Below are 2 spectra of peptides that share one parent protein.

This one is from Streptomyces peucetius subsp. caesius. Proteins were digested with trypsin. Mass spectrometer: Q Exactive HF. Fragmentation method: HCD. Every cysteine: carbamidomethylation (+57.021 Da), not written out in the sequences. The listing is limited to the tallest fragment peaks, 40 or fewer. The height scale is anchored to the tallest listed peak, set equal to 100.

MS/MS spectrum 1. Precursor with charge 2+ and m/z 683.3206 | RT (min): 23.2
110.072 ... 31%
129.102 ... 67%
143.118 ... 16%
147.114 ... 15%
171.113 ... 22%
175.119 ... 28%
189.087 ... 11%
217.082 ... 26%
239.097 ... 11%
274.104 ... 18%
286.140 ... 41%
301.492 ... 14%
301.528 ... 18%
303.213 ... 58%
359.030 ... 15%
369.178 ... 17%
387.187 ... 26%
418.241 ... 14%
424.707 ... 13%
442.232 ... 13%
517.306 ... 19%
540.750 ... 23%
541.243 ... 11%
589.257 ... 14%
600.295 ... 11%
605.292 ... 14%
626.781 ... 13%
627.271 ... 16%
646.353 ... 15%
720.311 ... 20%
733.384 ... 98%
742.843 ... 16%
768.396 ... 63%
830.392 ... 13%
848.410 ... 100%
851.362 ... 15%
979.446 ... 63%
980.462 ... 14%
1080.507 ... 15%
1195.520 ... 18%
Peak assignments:
y_1	147.114
y_2	303.213
y_3	418.241
y_4	517.306
y_5	646.353
y_6	733.384
y_7	848.410
y_7++	424.707
y_8	979.446
y_9	1080.507
y_9++	540.750
y_10	1195.520
y_11++	626.781
b_2	171.113
b_3	286.140
b_4	387.187
y_1-H2O	129.102
y_7-H2O	830.392
y_10-H2O++	589.257
b_4-H2O	369.178
a_2	143.118
int DT-CO	189.087
int DT	217.082
int GDT	274.104
Interpretation: LGDTMDSEVDRK
Est. probability: 99%

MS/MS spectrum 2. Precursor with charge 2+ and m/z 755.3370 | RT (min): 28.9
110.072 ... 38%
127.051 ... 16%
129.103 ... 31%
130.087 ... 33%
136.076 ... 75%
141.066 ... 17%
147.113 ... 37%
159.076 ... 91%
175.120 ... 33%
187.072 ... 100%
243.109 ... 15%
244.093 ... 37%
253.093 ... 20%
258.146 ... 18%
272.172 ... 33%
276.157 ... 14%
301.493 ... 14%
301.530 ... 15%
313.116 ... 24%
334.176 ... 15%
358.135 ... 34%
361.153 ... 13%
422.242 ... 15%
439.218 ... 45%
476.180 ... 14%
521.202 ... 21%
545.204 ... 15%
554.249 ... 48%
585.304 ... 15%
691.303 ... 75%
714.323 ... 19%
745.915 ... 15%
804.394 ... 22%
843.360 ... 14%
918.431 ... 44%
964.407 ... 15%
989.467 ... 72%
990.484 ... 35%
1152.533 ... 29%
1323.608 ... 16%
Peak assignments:
y_1	147.113
y_2	276.157
y_3	439.218
y_4	554.249
y_5	691.303
y_6	804.394
y_7	918.431
y_8	989.467
y_9	1152.533
y_11	1323.608
b_2	187.072
b_3	244.093
b_4	358.135
b_5	521.202
y_1-H2O	129.103
y_1-NH3	130.087
y_2-H2O	258.146
a_2	159.076
int AGN	243.109
int HD	253.093
int HDYE	545.204
imm(H)	110.072
imm(Y)	136.076
Interpretation: DAGNYANIHDYEK
Est. probability: 99%

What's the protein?
Type VII secretion protein EccCa (eccCa, A0ABY6ID25).

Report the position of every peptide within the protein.
DAGNYANIHDYEK (555-567), LGDTMDSEVDRK (1001-1012).

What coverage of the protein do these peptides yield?
They cover 25 of 1322 residues (2%).